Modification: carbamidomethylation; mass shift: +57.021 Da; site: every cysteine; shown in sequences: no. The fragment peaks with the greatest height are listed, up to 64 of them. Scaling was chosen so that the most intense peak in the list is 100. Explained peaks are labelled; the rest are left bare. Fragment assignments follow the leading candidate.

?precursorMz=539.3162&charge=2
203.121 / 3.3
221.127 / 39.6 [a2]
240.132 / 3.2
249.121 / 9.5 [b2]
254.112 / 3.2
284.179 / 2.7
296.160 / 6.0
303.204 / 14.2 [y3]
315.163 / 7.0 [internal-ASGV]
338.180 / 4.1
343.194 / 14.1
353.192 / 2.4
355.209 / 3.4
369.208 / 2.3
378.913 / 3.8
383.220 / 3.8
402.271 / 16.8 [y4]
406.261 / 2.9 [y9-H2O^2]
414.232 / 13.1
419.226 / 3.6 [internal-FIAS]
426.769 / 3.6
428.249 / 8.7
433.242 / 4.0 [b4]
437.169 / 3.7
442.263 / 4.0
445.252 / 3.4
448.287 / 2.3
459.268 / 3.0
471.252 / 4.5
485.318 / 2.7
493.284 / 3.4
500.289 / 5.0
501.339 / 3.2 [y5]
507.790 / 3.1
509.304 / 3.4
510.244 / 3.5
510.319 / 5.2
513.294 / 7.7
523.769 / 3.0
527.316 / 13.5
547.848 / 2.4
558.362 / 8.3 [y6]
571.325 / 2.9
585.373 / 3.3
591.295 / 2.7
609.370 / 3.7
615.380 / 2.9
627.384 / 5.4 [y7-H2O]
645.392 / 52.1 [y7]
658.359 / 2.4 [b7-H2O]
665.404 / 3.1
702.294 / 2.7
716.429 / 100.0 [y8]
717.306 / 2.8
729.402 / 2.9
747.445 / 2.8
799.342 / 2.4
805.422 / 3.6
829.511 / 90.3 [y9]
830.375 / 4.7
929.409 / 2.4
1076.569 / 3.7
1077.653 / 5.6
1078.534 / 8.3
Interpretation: TFIASGVVVGK, secure, 99%
PTMs: none
Chemical formula: C50H84N12O14
Monoisotopic mass: 1076.6230 Da
Bonds covered: 7 of 10
Source protein: Glutamyl endopeptidase (sspA, P0C1U8)
Precursor neutral mass: 1076.618 Da
Termini: one end was not made by the enzyme

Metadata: This sample is of Rattus norvegicus origin. Conditions of this sample: material: mesenteric artery; extract: anti-acetylated tubulin immunoprecipitation, trypsin and Glu-C digest. Proteolysis was carried out with trypsin. Acquisition was done on timsTOF Pro. The software merged each recognised isotope cluster into one peak at charge 1.